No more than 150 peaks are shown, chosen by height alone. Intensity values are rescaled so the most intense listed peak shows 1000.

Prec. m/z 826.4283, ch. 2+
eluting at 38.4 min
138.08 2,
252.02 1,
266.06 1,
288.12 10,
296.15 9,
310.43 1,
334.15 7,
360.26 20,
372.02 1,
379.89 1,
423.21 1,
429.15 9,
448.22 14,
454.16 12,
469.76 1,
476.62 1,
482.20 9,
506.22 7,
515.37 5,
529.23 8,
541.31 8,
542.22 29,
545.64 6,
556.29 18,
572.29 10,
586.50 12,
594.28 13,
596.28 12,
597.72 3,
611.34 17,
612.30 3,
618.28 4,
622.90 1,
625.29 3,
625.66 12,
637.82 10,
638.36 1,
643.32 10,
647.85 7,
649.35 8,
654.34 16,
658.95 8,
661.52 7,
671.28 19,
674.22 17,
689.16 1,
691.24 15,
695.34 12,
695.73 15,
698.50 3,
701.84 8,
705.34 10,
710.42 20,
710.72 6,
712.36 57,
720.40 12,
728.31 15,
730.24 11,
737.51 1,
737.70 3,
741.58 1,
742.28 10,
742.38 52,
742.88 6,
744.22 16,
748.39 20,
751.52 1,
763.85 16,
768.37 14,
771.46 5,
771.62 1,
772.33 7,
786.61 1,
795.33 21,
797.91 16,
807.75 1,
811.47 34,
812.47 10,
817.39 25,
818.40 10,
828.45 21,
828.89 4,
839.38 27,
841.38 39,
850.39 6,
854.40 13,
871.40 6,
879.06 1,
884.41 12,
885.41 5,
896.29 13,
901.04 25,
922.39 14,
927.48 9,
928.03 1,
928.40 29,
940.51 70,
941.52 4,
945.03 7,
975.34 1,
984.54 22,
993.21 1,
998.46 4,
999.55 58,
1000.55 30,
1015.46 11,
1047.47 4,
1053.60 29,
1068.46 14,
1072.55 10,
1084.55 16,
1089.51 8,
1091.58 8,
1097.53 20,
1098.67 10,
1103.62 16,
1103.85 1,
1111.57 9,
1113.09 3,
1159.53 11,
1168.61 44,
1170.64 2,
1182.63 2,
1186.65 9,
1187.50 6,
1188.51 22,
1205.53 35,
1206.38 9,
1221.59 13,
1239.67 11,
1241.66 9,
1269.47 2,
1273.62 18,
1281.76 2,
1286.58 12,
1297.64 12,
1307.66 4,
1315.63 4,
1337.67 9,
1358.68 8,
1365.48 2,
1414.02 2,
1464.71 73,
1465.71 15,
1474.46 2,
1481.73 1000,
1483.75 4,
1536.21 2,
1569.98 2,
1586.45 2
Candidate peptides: {"GLPSEDIETVAFVFK": "very high, 99%"}
Mods: none; Elemental formula: C77H118N16O24; Monoisotopic mass: 1650.8505 Da; Cleavages seen: 10 of 14; Residues the ladder does not order: P3-S4, A11-V13, F14-K15
Annotated peaks:
611.34,y5
671.28,internal PSEDIE
710.42,y6
712.36,b7
797.91,y14++
811.47,y7
812.47,y7 13C
841.38,b8
940.51,y8
941.52,y8 13C
1053.60,y9
1168.61,y10
1297.64,y11
1358.68,b13
1464.71,y13-NH3
1465.71,y13-NH3 13C
1481.73,y13

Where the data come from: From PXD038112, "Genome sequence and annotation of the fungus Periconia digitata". The sample was obtained from Periconia digitata. Conditions of this sample: strain: Y3 (CNCM I-4278); material: mycelium. Peptides were generated by digestion with trypsin. These spectra were measured on timsTOF Pro.